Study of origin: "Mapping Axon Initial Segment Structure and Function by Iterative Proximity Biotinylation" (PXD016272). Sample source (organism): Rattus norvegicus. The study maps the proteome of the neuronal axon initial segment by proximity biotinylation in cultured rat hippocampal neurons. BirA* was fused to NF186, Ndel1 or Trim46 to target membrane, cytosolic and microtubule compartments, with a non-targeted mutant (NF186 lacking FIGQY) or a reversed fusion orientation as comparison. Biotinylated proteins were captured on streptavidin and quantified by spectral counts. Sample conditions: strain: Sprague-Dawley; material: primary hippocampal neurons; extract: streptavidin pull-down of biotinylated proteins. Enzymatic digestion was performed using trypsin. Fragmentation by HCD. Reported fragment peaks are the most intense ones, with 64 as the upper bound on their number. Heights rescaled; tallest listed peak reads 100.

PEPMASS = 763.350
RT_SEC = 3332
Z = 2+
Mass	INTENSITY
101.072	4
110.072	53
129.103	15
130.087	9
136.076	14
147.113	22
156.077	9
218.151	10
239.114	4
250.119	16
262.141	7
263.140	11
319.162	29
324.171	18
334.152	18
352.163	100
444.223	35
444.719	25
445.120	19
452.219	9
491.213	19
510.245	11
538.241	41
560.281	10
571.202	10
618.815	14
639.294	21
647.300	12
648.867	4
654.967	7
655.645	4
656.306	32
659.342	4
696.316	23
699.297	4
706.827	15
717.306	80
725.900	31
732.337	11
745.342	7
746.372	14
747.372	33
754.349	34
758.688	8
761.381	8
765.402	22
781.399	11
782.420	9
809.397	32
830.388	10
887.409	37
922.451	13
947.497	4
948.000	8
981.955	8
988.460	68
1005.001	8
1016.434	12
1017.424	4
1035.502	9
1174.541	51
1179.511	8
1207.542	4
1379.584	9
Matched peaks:
| m/z | ion |
|---|---|
| 110.072 | imm(H) |
| 129.103 | y1-H2O |
| 130.087 | y1-NH3 |
| 147.113 | y1 |
| 239.114 | int. TH |
| 262.141 | y2 |
| 319.162 | y3 |
| 324.171 | a3 |
| 334.152 | b3-H2O |
| 352.163 | b3 |
| 444.719 | b8-H2O^2 |
| 491.213 | y5 |
| 510.245 | a4 |
| 538.241 | b4 |
| 571.202 | int. PEGDGD |
| 639.294 | b5 |
| 647.300 | y12-H2O^2 |
| 656.306 | y12^2 |
| 696.316 | b6 |
| 699.297 | y7-H2O |
| 706.827 | y13^2 |
| 717.306 | y7 |
| 754.349 | precursor-H2O^2 |
| 781.399 | a7 |
| 809.397 | b7 |
| 830.388 | y8 |
| 887.409 | y9 |
| 988.460 | y10 |
| 1035.502 | b9 |
| 1174.541 | y11 |
| 1207.542 | b11 |
| 1379.584 | b13 |
Match: [Acetyl]-ATHWTGLPEGDGDK
Confidence: almost certain
Competing matches: none
Monoisotopic mass: 1524.6845 Da
Intensity explained: 69%
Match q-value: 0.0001
Neutral mass: 1524.685 Da
Order not shown by the fragments: P8-E9, G10-D11